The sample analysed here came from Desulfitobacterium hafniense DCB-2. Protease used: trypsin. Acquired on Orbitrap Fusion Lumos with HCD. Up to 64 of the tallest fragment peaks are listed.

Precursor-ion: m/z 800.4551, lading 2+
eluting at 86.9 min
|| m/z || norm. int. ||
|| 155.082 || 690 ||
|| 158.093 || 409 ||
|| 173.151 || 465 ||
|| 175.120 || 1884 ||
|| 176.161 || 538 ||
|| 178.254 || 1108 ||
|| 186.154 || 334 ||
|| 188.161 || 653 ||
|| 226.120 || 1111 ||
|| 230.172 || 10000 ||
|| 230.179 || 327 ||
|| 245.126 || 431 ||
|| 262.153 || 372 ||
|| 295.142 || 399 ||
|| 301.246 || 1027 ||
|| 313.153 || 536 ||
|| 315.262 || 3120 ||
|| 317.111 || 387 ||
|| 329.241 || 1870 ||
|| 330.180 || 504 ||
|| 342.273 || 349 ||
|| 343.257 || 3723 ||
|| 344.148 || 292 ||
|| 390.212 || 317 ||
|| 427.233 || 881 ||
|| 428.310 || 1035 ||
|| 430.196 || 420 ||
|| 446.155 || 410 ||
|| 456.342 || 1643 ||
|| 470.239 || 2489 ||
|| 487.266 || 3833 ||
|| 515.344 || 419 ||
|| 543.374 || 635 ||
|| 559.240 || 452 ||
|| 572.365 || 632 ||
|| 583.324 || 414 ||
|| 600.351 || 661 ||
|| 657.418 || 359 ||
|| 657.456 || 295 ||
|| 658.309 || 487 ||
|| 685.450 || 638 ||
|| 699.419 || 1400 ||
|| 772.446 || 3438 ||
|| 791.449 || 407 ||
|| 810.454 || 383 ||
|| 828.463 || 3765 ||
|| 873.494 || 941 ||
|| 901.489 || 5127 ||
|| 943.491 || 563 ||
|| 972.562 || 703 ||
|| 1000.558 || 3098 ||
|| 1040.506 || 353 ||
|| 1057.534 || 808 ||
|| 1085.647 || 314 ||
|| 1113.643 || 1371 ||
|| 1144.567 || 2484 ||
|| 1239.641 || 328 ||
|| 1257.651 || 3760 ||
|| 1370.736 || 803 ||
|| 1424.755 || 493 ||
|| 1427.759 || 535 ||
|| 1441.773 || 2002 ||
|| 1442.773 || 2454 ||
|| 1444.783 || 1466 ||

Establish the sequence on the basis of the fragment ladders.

The uncharged mass of the precursor at m/z 800.4551 (2+) is 1598.896 Da.

The y ladder begins at 19.018 (water plus a proton) and is read from the C-terminus:
y1 175.120: +156.102 = R
y2 262.153: +87.033 = S
y? 390.212: +128.059 = a gap that may be Q, or A + G (this step gives no order)
y? 487.266: +97.054 = P
y? 600.351: +113.085 = L/I
y? 699.419: +99.068 = V
y? 828.463: +129.044 = E
y? 943.491: +115.028 = D
y? 1057.534: +114.043 = N
y? 1144.567: +87.033 = S
y? 1257.651: +113.084 = L/I
What remains between the final y ion and the whole peptide (MH+)? 342.25 = L/I with the terminal +229.16

Beginning at a proton (1.007), read the b ions from the N-terminus:
b1 343.257: +342.250 = L/I with the terminal +229.16
b2 456.342: +113.085 = L/I
b3 543.374: +87.032 = S
b4 657.418: +114.044 = N
b5 772.446: +115.028 = D
b6 901.489: +129.043 = E
b7 1000.558: +99.069 = V
b8 1113.643: +113.085 = L/I

Putting the steps together: [TMT6plex]-LLSNDEVLP[gap 128.059]SR. This is not a full sequence. Each L may be isoleucine.

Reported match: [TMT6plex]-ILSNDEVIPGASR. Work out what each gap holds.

Gap 128.059 -> GA (128.059)
Whole peptide: calculated 1598.883 Da, measured 1598.896.

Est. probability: 99%
Peaks accounted for: 155.082 [internal PG] | 158.093 [y_1-NH3] | 175.120 [y_1] | 226.120 [internal PGA] | 230.172 [intact tag] | 245.126 [y_2-NH3] | 262.153 [y_2] | 313.153 [internal PGAS] | 315.262 [a_1] | 317.111 [internal SND] | 343.257 [b_1] | 344.148 [internal DEV] | 390.212 [y_4] | 430.196 [internal LSND] | 446.155 [internal SNDE] | 456.342 [b_2] | 470.239 [y_5-NH3] | 487.266 [y_5] | 543.374 [b_3] | 583.324 [y_6-NH3] | 600.351 [y_6] | 657.418 [b_4] | 699.419 [y_7] | 772.446 [b_5] | 791.449 [precursor-H2O++] | 810.454 [y_8-H2O] | 828.463 [y_8] | 873.494 [a_6] | 901.489 [b_6] | 943.491 [y_9] | 972.562 [a_7] | 1000.558 [b_7] | 1040.506 [y_10-NH3] | 1057.534 [y_10] | 1085.647 [a_8] | 1113.643 [b_8] | 1144.567 [y_11] | 1239.641 [y_12-H2O] | 1257.651 [y_12]